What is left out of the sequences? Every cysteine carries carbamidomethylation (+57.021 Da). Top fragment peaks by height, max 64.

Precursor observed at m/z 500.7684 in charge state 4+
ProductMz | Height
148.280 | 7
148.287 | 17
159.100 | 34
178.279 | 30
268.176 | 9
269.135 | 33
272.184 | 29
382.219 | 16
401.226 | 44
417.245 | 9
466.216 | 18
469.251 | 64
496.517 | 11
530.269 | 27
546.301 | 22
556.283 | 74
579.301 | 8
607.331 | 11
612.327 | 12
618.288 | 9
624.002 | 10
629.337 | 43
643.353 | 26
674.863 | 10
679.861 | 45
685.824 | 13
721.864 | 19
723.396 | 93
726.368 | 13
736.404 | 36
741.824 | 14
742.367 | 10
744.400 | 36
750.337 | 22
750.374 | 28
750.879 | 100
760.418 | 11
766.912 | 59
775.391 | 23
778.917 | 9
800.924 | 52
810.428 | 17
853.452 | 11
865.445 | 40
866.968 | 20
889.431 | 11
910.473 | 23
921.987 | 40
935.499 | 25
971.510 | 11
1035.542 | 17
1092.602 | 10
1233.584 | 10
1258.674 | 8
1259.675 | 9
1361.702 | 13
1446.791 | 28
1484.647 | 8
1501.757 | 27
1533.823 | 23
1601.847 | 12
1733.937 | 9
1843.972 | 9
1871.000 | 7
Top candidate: NHLSSIPSGLPHTLEELR
Match confidence: 99%
Other contenders: none
Calculated monoisotopic mass: 1999.0487 Da
Backbone bonds with an ion: 13 of 17
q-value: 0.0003
Protein's organism: Mus musculus
Observed mass: 1999.044 Da
Order not shown by the fragments: I6-S8, L10-H12
Peak labels: 159.100 (z1), 269.135 (c2), 272.184 (z2), 382.219 (c3), 401.226 (z3), 417.245 (y3), 469.251 (c4), 530.269 (z4), 546.301 (z9²⁺), 556.283 (c5), 624.002 (z17³⁺), 629.337 (c12²⁺), 643.353 (z5), 679.861 (c13²⁺), 723.396 (z13²⁺), 736.404 (c14²⁺), 744.400 (z6), 760.418 (y6), 766.912 (z14²⁺), 800.924 (c15²⁺), 810.428 (z15²⁺), 853.452 (c8), 865.445 (c16²⁺), 866.968 (z16²⁺), 910.473 (c9), 921.987 (c17²⁺), 935.499 (z17²⁺), 1092.602 (z9+H), 1446.791 (z13+H), 1533.823 (z14+H), 1733.937 (z16+H), 1871.000 (z17+H)

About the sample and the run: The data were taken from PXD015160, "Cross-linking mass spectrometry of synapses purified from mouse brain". In terms of species, the sample is from Mus musculus. The sample: material: hippocampal synaptosomes; treatment: DSSO cross-linking. Enzyme: trypsin. Peptides were fragmented with ETD and the spectra were recorded on LTQ Orbitrap.